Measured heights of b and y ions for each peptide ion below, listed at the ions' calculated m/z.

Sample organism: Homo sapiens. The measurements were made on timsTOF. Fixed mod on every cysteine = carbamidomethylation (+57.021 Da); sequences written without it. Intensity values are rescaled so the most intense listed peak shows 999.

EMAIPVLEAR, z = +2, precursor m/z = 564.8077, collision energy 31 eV
246.156 80 y2
261.090 107 b2
332.127 221 b3
375.199 76 y3
445.212 68 b4
488.283 81 y4
587.351 28 y5
641.333 24 b6
684.404 999 y6
797.488 69 y7
868.525 73 y8
999.566 55 y9

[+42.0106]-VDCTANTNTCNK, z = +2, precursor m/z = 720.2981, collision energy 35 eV
257.113 705 b2
417.144 821 b3
421.186 447 y3
518.192 313 b4
522.234 509 y4
589.229 374 b5
636.277 846 y5
703.272 343 b6
737.325 999 y6
804.319 643 b7
851.368 257 y7
922.405 398 y8
1023.452 466 y9
1183.483 306 y10
1298.510 484 y11

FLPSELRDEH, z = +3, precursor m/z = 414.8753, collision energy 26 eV
261.160 659 b2
285.119 424 y2
335.169 999 y5^2+
399.691 646 y6^2+
400.146 477 y3
443.207 699 y7^2+
491.733 653 y8^2+
544.275 881 b9^2+
548.275 529 y9^2+
669.331 287 y5
798.374 548 y6
885.406 575 y7
982.459 438 y8

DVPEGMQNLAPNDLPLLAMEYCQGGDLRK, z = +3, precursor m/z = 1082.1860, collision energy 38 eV
303.214 999 y2
629.260 678 b6
714.324 363 y12^2+
757.319 321 b7
871.361 303 b8
984.445 224 b9
1055.483 400 b10
1095.538 745 y19^2+
1096.520 406 y9
1131.056 781 y20^2+
1187.598 545 y21^2+
1244.620 442 y22^2+
1266.578 430 b12
1308.649 460 y23^2+
1402.680 200 y25^2+
1540.725 254 y13

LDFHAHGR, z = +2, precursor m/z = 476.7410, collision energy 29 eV
229.118 117 b2
232.140 108 y2
369.199 290 y3
376.187 80 b3
440.236 999 y4
513.246 85 b4
577.295 615 y5
584.283 164 b5
721.342 114 b6
724.364 364 y6
778.363 63 b7
839.391 100 y7